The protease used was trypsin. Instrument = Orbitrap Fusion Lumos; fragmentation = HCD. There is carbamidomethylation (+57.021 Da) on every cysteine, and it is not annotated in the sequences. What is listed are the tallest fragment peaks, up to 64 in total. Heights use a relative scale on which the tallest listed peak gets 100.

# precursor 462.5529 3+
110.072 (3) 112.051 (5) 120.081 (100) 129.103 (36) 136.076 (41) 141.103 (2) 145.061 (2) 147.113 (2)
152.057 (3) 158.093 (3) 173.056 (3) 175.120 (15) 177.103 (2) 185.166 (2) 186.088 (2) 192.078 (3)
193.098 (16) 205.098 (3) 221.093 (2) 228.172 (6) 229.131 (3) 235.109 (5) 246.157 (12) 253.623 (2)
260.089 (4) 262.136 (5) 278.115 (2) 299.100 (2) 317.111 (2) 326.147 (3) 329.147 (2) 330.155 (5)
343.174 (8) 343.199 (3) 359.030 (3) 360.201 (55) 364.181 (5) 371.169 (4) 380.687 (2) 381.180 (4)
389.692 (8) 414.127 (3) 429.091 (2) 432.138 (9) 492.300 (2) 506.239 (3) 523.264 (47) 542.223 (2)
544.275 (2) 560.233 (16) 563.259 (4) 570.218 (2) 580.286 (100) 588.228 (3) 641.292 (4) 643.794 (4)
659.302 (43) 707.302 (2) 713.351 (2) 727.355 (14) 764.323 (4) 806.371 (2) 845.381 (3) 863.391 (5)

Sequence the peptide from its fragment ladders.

A precursor at m/z 462.5529 with charge 3+ means a neutral mass of 1384.637 Da.

y series read C-terminus first; origin at water plus a proton (19.018):
y1 175.120: +156.102 = R
y2 246.157: +71.037 = A
y3 360.201: +114.044 = N
y4 523.264: +163.063 = Y
y5 580.286: +57.022 = G
y6 727.355: +147.069 = F
From the final y ion to the whole peptide (MH+): 658.29 = an unassigned stretch

For the b series, read from the N-terminus and start from a proton (1.007):
b2 228.172: +227.165 = tentatively K + V, order unknown
b3 343.199: +115.027 = D
b ion 544.275: +201.076 = tentatively N + S, order unknown
b ion 659.302: +115.027 = D
b ion 806.371: +147.069 = F
b ion 863.391: +57.020 = G

Together the steps give [227.165 Da]D[201.076 Da]DFGYNAR, with each open stretch written as its mass.

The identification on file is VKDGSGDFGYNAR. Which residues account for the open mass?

- VK: calculated 227.163, observed 227.165
- GSG: calculated 201.075, observed 201.076
Its calculated mass is 1384.637 Da, and the precursor gives 1384.637.

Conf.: very strong, 99%
Marked peaks: 120.081 imm(F), 136.076 imm(Y), 145.061 int(GS), 158.093 y1-NH3, 173.056 int(DG), 175.120 y1, 177.103 int(FG-CO), 186.088 int(NA), 193.098 int(GY-CO), 205.098 int(FG), 221.093 int(GY), 228.172 b2, 229.131 y2-NH3, 246.157 y2, 253.623 y4-NH3²⁺, 260.089 int(DGS), 262.136 y4²⁺, 278.115 int(YN), 317.111 int(DGSG), 330.155 b7²⁺, 343.174 y3-NH3, 343.199 b3, 360.201 y3, 364.181 y6²⁺, 506.239 y4-NH3, 523.264 y4, 544.275 b6, 563.259 y5-NH3, 580.286 y5, 641.292 b7-H2O, 643.794 y12²⁺, 659.302 b7, 727.355 y6, 806.371 b8, 845.381 b9-H2O, 863.391 b9